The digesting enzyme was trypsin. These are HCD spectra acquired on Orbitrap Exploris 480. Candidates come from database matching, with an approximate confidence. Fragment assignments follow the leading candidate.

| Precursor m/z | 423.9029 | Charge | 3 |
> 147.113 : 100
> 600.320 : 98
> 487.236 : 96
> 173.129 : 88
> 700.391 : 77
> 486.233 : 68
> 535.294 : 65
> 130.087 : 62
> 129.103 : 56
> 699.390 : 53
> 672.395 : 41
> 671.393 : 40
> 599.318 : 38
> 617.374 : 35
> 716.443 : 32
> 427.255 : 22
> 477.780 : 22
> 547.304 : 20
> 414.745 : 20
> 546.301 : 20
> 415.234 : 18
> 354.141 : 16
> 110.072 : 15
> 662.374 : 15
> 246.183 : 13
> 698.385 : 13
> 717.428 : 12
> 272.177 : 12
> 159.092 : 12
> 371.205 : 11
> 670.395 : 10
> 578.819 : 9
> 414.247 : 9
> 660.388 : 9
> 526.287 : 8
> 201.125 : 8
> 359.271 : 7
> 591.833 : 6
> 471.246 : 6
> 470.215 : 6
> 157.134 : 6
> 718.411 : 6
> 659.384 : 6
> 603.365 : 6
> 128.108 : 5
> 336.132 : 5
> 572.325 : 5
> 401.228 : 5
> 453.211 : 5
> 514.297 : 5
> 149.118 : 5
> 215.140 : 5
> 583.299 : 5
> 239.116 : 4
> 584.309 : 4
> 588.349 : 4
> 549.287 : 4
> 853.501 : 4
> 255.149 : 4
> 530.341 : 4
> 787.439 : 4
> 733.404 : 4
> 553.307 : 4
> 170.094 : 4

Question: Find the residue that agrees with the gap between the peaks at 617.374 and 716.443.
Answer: Spacing 99.069 -> valine (V), residue mass 99.068.

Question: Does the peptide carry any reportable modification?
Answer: No, none.

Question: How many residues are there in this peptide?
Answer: It contains 11 residues.

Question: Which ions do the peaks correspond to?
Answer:
- 110.072: imm. H
- 129.103: y(1)-18
- 130.087: y(1)-17
- 147.113: y(1)
- 173.129: a(2)
- 201.125: b(2)
- 336.132: int. DTH-18
- 354.141: int. DTH
- 427.255: y(7)^2+
- 453.211: int. DTHV
- 477.780: y(8)^2+
- 526.287: y(9)-18^2+
- 530.341: y(4)
- 535.294: y(9)^2+
- 591.833: y(10)^2+
- 617.374: y(5)
- 716.443: y(6)
- 853.501: y(7)

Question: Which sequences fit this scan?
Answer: SIDTHVSNLRK (0.99)

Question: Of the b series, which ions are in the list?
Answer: b2.

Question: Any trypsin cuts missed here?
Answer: 1 in total, after R10.

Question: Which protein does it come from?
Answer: Stage 0 sporulation protein A homolog (DEACI_0138, A0A8S0WDS8), residues 193 to 203.